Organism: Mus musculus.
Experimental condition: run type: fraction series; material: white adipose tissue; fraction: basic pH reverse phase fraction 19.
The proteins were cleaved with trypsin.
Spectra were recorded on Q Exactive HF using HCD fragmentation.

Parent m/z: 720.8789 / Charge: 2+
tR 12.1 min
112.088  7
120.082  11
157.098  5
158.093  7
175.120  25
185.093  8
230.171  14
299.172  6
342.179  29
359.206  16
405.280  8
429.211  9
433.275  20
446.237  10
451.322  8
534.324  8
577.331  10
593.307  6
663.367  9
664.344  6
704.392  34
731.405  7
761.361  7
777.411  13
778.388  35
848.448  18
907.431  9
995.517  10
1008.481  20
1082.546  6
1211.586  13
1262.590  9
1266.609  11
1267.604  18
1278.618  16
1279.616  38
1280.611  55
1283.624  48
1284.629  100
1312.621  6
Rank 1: (tmtpro)-QTENAFSPSR (prob. 99%)
PTMs: a TMTpro tag on the N-terminus
Formula: C55[13C]7H98N16[15N]2O21
Mass error: +7.1 ppm
Matched intensity: 44%
Cleavages seen: 8 of 9
Protein match: Caldesmon 1 (Cald1, E9QA16)
Residues: 248-257
Organism: Mus musculus
Precursor neutral mass: 1439.743 Da
Residues whose order the peaks leave open: P8-S9
Annotated peaks: 175.120 is y1, 359.206 is y3, 446.237 is y4, 593.307 is y5, 664.344 is y6, 778.388 is y7, 907.431 is y8, 1008.481 is y9, 433.275 is b1, 534.324 is b2, 663.367 is b3, 777.411 is b4, 848.448 is b5, 995.517 is b6, 1082.546 is b7, 158.093 is y1-NH3, 342.179 is y3-NH3, 429.211 is y4-NH3, 761.361 is y7-NH3, 405.280 is a1, 157.098 is int. SP-CO, 185.093 is int. SP, 112.088 is imm. R-NH3, 120.082 is imm. F